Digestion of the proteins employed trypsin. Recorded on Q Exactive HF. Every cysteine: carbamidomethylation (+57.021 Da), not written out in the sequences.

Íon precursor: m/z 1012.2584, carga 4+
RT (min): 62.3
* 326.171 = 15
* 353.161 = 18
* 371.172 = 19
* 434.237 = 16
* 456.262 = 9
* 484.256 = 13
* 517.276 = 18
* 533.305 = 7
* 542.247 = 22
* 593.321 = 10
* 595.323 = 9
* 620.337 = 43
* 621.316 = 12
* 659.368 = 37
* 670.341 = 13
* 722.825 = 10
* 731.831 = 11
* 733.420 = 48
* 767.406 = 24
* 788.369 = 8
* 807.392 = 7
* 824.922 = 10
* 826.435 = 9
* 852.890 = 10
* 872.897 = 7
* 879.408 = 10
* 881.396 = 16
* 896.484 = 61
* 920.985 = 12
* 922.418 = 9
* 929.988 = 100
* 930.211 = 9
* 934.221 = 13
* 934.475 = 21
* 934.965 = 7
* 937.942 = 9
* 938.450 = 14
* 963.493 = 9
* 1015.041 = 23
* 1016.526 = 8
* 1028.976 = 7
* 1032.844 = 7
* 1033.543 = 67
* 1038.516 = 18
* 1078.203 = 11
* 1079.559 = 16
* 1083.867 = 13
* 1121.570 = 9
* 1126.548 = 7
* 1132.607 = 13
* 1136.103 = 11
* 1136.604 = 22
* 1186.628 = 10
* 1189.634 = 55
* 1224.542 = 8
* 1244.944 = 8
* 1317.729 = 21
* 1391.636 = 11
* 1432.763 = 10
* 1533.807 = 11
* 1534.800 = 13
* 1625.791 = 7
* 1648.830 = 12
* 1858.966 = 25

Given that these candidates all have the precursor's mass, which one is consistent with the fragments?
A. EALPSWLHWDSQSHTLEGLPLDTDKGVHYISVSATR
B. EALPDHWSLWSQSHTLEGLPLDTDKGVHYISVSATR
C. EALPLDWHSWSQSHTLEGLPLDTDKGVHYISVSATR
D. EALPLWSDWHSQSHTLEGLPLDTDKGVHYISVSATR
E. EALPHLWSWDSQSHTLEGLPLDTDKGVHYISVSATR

Candidate A: EALPSWLHWDSQSHTLEGLPLDTDKGVHYISVSATR. b and y ions matched: 27 for A, 24 for B, 24 for C, 25 for D and 25 for E.

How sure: firm, 99%
Fragment assignments: 434.24 = y4 | 533.31 = y5 | 620.34 = y6 | 733.42 = y7 | 896.48 = y8 | 1033.54 = y9 | 517.28 = y9++ | 1132.61 = y10 | 1189.63 = y11 | 595.32 = y11++ | 1317.73 = y12 | 659.37 = y12++ | 1432.76 = y13 | 1533.81 = y14 | 767.41 = y14++ | 1648.83 = y15 | 824.92 = y15++ | 1858.97 = y17 | 929.99 = y17++ | 1015.04 = y19++ | 1079.56 = y20++ | 1136.10 = y21++ | 1186.63 = y22++ | 1083.87 = y29+++ | 1121.57 = y30+++ | 1244.94 = y33+++ | 934.48 = b8 | 1016.53 = y9-NH3 | 920.99 = y17-H2O++ | 879.41 = b15-H2O++ | 1028.98 = b18-H2O++ | 326.17 = PLD internal | 353.16 = PSW-H2O internal | 371.17 = PSW internal | 484.26 = LPSW internal | 542.25 = PLDTD internal | 621.32 = PSWLH internal | 670.34 = PLDTDK internal | 807.39 = PSWLHW internal | 1136.60 = y21++ isotope | 1534.80 = y14 isotope